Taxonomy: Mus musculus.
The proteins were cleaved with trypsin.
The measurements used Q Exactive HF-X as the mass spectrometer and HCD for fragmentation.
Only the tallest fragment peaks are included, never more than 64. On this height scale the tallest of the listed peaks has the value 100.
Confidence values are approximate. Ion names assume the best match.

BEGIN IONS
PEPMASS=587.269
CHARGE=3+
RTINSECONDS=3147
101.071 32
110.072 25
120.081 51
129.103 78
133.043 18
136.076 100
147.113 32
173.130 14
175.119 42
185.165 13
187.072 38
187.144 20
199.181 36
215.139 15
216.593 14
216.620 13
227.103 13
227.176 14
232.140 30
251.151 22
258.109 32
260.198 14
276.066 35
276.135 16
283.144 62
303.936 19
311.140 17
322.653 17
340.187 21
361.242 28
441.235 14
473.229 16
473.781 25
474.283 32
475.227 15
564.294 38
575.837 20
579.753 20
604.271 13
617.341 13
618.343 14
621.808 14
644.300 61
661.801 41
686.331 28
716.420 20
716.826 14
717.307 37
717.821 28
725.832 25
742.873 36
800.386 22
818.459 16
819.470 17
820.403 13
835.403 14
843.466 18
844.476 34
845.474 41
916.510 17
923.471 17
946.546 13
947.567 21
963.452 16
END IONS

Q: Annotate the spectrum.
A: 175.119 = y1; 232.140 = y2; 644.300 = y6; 322.653 = y6++; 564.294 = y10++; 621.808 = y11++; 686.331 = y12++; 742.873 = y13++; 800.386 = y14++; 276.066 = b2; 133.043 = a1

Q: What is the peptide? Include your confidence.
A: C(+57.02)DLEDERVVPAEDGR, firm

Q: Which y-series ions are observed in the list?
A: y1, y2, y6, y10, y11, y12, y13 and y14.

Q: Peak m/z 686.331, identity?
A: m/z 686.331 is y12++: the last 12 residues (EDERVVPAEDGR), charge 2+.

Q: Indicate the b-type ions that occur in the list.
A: b2.